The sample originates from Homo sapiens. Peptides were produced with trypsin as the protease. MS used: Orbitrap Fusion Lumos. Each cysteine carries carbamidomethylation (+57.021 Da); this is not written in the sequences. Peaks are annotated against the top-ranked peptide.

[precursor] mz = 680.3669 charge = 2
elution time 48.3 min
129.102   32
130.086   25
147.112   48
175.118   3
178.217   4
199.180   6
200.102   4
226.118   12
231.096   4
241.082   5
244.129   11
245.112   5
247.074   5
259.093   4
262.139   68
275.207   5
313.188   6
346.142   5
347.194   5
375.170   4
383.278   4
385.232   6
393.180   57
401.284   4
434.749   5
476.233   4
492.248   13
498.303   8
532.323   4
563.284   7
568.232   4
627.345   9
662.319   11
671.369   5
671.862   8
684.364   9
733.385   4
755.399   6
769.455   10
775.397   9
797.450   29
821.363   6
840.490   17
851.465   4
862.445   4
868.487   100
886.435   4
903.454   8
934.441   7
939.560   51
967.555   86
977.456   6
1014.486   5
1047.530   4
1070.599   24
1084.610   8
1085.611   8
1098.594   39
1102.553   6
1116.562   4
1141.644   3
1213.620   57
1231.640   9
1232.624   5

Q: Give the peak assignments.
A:
b8: 868.487
b9: 967.555
y2: 262.139
b11: 1213.620
y3: 393.180
a9: 939.560
y1: 147.112
b10: 1098.594
y1-H2O: 129.102
b7: 797.450
y1-NH3: 130.086
a10: 1070.599
a8: 840.490
y4: 492.248
y2-H2O: 244.129
a7: 769.455
b5: 627.345
b6: 684.364
b4: 498.303
y5: 563.284
a2: 199.180
y9: 977.456
b8(2+): 434.749
int(MD): 247.074
int(VMD): 346.142
y2-NH3: 245.112
p-H2O(2+): 671.369
b8-NH3: 851.465
y3-H2O: 375.170
b3: 383.278
y7: 733.385

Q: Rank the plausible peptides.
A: LIRDEGLAVMDK - very high, 99%
Further peaks fit a co-eluting peptide: EEAQQLWEAEK [z=2] - b2 259.093, y3 347.194, y4 476.233, y6 775.397, y7 903.454, y9 1102.553